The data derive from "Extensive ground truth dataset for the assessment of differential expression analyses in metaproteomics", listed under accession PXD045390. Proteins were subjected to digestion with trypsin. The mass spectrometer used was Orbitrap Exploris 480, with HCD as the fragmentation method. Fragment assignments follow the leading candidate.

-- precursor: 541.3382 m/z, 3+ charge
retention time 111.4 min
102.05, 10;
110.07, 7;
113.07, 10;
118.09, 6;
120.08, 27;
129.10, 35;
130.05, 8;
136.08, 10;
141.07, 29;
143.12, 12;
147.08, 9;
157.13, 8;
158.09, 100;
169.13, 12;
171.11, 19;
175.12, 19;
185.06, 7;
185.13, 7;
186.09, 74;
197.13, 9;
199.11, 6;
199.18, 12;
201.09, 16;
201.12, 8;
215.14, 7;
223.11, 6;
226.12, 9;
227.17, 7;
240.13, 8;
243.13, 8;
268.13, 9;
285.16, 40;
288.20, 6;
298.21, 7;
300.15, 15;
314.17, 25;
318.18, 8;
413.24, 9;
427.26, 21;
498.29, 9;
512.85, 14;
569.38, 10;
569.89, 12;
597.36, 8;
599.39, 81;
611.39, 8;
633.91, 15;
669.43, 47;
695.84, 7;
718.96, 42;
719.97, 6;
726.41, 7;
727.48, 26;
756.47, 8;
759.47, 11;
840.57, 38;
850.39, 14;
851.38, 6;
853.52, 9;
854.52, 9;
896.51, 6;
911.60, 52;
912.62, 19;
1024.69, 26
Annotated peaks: 175.12 -> y1, 288.20 -> y2, 599.39 -> y5, 727.48 -> y6, 840.57 -> y7, 911.60 -> y8, 1024.69 -> y9, 512.85 -> y9++, 569.38 -> y10++, 633.91 -> y11++, 669.43 -> y12++, 718.96 -> y13++, 186.09 -> b2, 285.16 -> b3, 268.13 -> b3-NH3, 158.09 -> a2, 143.12 -> internal-AV-CO, 157.13 -> internal-LA-CO, 171.11 -> internal-AV, 185.13 -> internal-LA, 197.13 -> internal-TI-H2O, 199.11 -> internal-PT, 199.18 -> internal-LL-CO, 201.09 -> internal-AE, 215.14 -> internal-TI, 227.17 -> internal-LL, 243.13 -> internal-EL, 298.21 -> internal-LLA, 300.15 -> internal-VAE, 314.17 -> internal-AEL, 413.24 -> internal-VAEL, 102.05 -> E immonium, 569.89 -> y10++ 13C
Assignment: NAVAELLALKPTIIR (secure)
Modifications: none | Molecular formula: C74H132N20O20 | Calculated mass: 1620.9927 Da | Bonds covered: 11 of 14 | Neutral mass: 1620.993 Da | Order not shown by the fragments: N1-A2, P11-I13